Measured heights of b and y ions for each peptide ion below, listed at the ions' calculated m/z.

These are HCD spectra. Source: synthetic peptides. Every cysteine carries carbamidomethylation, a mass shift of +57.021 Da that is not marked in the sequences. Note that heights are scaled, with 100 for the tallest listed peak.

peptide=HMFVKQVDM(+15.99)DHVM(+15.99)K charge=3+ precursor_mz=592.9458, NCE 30
147.113 90 "y1"
269.107 100 "b2"
294.148 46 "y2"
416.175 17 "b3"
435.736 40 "b7 2+"
493.250 21 "b8 2+"
515.244 48 "b4"
530.276 15 "y4"
624.281 19 "b10 2+"
631.797 23 "y10 2+"
643.338 16 "b5"
692.810 47 "b11 2+"
754.865 58 "y12 2+"
870.465 21 "b7"
907.365 20 "y7"

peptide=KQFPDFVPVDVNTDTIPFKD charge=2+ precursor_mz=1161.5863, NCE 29
257.161 5 "b2"
262.140 22 "y2"
404.229 27 "b3"
409.208 4 "y3"
506.261 100 "y4"
587.301 1 "b10 2+"
616.309 11 "b5"
619.345 6 "y5"
693.856 1 "b12 2+"
720.393 9 "y6"
763.377 7 "b6"
801.894 1 "b14 2+"
835.420 4 "y7"
852.417 4 "b15 2+"
862.446 59 "b7"
936.467 3 "y8"
959.499 1 "b8"
959.975 2 "y17 2+"
1033.510 11 "y18 2+"
1050.510 4 "y9"
1058.567 5 "b9"
1095.068 1 "b19 2+"
1097.539 3 "y19 2+"
1149.579 9 "y10"
1173.594 7 "b10"
1264.606 3 "y11"
1272.662 3 "b11"
1386.705 1 "b12"
1460.727 23 "y13"

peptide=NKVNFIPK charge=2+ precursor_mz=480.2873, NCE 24
147.113 6 "y1"
243.145 19 "b2"
244.166 100 "y2"
342.214 14 "b3"
357.250 4 "y3"
358.708 1 "b6 2+"
423.266 20 "y7 2+"
456.257 1 "b4"
504.318 2 "y4"
603.325 10 "b5"
618.361 26 "y5"
716.409 53 "b6"
717.429 87 "y6"
813.462 1 "b7"
845.524 1 "y7"

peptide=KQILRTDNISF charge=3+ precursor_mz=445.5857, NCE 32
166.086 100 "y1"
253.118 33 "y2"
257.161 5 "b2"
370.245 3 "b3"
428.256 22 "b7 2+"
485.277 63 "b8 2+"
541.819 9 "b9 2+"
585.336 2 "b10 2+"
639.430 2 "b5"
855.505 11 "b7"
969.548 42 "b8"

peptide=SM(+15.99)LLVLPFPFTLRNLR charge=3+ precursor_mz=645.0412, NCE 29
175.119 4 "y1"
235.075 58 "b2"
288.203 1 "y2"
348.159 47 "b3"
461.243 14 "b4"
508.804 4 "y8 2+"
560.311 8 "b5"
582.338 4 "y9 2+"
630.864 80 "y10 2+"
673.395 2 "b6"
687.406 72 "y11 2+"
736.940 100 "y12 2+"
793.482 68 "y13 2+"
850.025 76 "y14 2+"
1016.600 1 "y8"
1260.721 1 "y10"

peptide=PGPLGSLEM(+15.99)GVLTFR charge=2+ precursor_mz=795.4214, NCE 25
155.081 7 "b2"
175.119 8 "y1"
252.134 6 "b3"
322.187 8 "y2"
365.218 22 "b4"
422.240 17 "b5"
423.235 13 "y3"
509.272 8 "b6"
536.319 15 "y4"
622.356 7 "b7"
635.388 2 "y5"
669.858 4 "y12 2+"
692.409 10 "y6"
718.384 100 "y13 2+"
746.895 37 "y14 2+"
751.398 9 "b8"
839.444 13 "y7"
898.434 4 "b9"
968.487 23 "y8"
1054.524 10 "b11"
1081.571 14 "y9"
1167.608 9 "b12"
1168.603 21 "y10"
1225.625 40 "y11"
1268.656 4 "b13"
1338.709 5 "y12"
1415.724 2 "b14"
1435.761 1 "y13"
1492.783 2 "y14"